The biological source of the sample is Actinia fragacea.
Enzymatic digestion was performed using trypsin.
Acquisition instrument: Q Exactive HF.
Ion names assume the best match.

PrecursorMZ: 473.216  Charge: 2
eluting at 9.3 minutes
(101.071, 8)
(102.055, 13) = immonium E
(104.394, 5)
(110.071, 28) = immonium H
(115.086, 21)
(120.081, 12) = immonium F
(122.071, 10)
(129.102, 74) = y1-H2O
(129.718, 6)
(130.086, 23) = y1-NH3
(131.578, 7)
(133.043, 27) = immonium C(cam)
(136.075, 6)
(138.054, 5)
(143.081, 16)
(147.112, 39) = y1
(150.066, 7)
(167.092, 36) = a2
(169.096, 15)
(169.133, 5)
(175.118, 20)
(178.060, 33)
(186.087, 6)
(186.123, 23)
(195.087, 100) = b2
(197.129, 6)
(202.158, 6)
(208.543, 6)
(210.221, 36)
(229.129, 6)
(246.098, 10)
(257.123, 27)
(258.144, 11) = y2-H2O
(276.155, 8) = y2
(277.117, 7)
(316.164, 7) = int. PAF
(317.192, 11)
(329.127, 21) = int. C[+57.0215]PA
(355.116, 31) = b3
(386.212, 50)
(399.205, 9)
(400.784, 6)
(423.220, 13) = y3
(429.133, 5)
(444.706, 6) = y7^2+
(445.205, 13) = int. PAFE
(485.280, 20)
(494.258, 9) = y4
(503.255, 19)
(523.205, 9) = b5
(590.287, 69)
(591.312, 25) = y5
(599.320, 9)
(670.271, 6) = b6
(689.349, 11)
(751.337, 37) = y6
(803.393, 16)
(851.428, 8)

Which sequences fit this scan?
GHC[+57.0215]PAFEK (confidence 99%)

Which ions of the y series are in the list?
y1, y2, y3, y4, y5, y6 and y7.

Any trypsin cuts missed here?
It has none.

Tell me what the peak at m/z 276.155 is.
Ion: y2. m/z: 276.155. Corresponds to the last 2 residues (EK), charge 1+.

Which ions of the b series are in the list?
b2, b3, b5 and b6.